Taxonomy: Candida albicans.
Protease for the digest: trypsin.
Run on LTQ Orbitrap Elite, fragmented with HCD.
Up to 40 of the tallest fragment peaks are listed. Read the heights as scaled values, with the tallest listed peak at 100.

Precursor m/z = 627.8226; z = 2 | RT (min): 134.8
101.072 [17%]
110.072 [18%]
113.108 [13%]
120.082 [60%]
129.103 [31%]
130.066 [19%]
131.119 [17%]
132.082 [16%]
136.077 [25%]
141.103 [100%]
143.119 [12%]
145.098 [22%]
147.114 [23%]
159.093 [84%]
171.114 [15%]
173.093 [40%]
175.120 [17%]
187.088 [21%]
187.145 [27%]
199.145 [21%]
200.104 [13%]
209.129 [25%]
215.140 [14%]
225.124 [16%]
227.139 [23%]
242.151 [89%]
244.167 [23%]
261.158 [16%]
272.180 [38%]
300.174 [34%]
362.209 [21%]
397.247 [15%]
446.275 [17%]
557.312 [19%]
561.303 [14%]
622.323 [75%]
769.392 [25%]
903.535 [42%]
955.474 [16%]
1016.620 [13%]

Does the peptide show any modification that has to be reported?
None to report.

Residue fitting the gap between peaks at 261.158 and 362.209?
The step is 101.051; threonine (T) has residue mass 101.048 and matches it.

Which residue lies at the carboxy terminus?
The residue is lysine (K).

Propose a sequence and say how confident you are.
IWWFPYTNK
ID confidence: firm

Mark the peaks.
  147.114 y1
  261.158 y2
  362.209 y3
  622.323 y5
  769.392 y6
  955.474 y7
  300.174 b2
  129.103 y1-H2O
  272.180 a2
  120.082 Imm-F
  136.077 Imm-Y
  159.093 Imm-W

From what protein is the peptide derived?
D-arabinono-1,4-lactone oxidase (ALO1, O93852), residues 240 to 248.